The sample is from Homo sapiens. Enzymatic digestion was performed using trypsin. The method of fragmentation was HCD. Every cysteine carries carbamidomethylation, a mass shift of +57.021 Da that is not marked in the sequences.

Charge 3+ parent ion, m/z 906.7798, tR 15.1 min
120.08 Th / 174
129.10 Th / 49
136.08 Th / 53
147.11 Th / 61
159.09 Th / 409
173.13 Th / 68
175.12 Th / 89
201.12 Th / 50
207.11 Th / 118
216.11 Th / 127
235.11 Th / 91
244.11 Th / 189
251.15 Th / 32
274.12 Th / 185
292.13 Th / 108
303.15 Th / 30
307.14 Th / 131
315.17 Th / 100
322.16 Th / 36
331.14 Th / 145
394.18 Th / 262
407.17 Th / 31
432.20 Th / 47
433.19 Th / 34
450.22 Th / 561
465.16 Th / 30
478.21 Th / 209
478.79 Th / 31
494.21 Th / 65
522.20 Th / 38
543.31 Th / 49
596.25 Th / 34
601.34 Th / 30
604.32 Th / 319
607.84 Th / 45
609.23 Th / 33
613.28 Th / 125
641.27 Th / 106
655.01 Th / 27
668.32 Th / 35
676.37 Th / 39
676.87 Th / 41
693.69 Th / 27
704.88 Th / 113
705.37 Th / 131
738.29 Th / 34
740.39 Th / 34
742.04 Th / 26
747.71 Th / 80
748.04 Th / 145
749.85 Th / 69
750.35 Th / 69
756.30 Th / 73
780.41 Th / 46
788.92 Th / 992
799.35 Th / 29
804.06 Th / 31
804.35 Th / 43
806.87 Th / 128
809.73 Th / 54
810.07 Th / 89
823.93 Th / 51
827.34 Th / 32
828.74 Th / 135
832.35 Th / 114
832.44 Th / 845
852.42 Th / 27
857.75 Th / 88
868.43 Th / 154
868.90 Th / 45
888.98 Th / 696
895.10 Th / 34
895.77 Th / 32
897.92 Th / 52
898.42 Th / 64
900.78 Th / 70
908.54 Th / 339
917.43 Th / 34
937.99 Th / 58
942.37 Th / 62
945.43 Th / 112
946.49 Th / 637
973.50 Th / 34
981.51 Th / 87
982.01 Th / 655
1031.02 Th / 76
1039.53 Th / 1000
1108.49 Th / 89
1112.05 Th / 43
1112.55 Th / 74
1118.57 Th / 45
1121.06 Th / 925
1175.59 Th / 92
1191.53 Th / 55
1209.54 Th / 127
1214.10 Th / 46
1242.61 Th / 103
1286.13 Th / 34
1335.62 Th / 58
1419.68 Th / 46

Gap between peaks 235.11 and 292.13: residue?
The step is 57.02; glycine (G) has residue mass 57.02 and matches it.

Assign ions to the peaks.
[(175.12, "y1 +R"), (601.34, "y6"), (478.79, "y9++ +AKR"), (543.31, "y10++ +E"), (607.84, "y11++ +E"), (676.37, "y12++ +H"), (704.88, "y13++ +G"), (740.39, "y14++ +A"), (788.92, "y15++ +P"), (832.44, "y16++ +S"), (888.98, "y17++ +L"), (946.49, "y18++ +D"), (982.01, "y19++ +A"), (1039.53, "y20++ +D"), (1121.06, "y21++ +Y"), (1214.10, "y22++ +W"), (809.73, "y22+++"), (1242.61, "y23++ +G"), (828.74, "y23+++"), (1286.13, "y24++ +S"), (857.75, "y24+++"), (235.11, "b2 +FS"), (292.13, "b3 +G"), (478.21, "b4 +W"), (641.27, "b5 +Y"), (756.30, "b6 +D"), (827.34, "b7 +A"), (942.37, "b8 +D"), (780.41, "y15-NH3++"), (823.93, "y16-NH3++"), (937.99, "y18-NH3++"), (973.50, "y19-NH3++"), (1031.02, "y20-NH3++"), (1112.05, "y21-H2O++"), (1112.55, "y21-NH3++"), (274.12, "b3-H2O"), (738.29, "b6-H2O"), (207.11, "a2"), (450.22, "a4"), (613.28, "a5"), (799.35, "a7"), (900.78, "precursor-H2O+++"), (173.13, "int(LS-CO)"), (201.12, "int(LS)"), (216.11, "int(GW-CO)"), (244.11, "int(GW)"), (331.14, "int(SGW)"), (407.17, "int(GWY)"), (494.21, "int(SGWY)"), (522.20, "int(GWYD)"), (120.08, "imm F"), (136.08, "imm Y"), (159.09, "imm W"), (676.87, "y12++ isotope"), (810.07, "y22+++ isotope")]

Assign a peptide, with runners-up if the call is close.
FSGWYDADLSPAGHEEAKRGGQALR (0.99)